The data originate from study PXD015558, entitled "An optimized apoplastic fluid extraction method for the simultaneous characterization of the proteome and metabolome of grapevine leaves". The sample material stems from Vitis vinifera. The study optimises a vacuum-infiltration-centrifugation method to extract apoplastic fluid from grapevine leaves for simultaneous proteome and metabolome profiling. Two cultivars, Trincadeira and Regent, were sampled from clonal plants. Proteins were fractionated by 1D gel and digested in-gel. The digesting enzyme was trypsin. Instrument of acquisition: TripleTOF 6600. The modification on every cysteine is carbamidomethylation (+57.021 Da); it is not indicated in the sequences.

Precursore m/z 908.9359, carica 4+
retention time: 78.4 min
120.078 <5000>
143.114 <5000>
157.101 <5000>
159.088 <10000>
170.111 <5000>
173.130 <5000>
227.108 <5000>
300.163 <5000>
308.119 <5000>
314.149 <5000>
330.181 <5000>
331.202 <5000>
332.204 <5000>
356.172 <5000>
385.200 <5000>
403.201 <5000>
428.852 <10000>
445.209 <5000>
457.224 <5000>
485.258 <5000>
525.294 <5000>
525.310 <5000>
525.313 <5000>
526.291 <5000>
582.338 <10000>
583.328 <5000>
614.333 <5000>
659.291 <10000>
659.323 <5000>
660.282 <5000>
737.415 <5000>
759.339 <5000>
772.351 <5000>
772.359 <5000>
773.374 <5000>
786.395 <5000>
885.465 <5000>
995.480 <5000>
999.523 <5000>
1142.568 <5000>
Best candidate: [+26.0157]-TSIESDIIIGVLDSGIWPESDSFDDEGFGPPPSK
Chance of being right: 35%
Identified fragments: 582.338 -> y6; 659.291 -> b6; 120.078 -> imm(F); 157.101 -> y3-H2O 2+; 331.202 -> y3; 385.200 -> y8-NH3 2+; 457.224 -> b4; 525.310 -> y5; 772.359 -> b7; 773.374 -> b7 isotope; 786.395 -> y8; 885.465 -> b8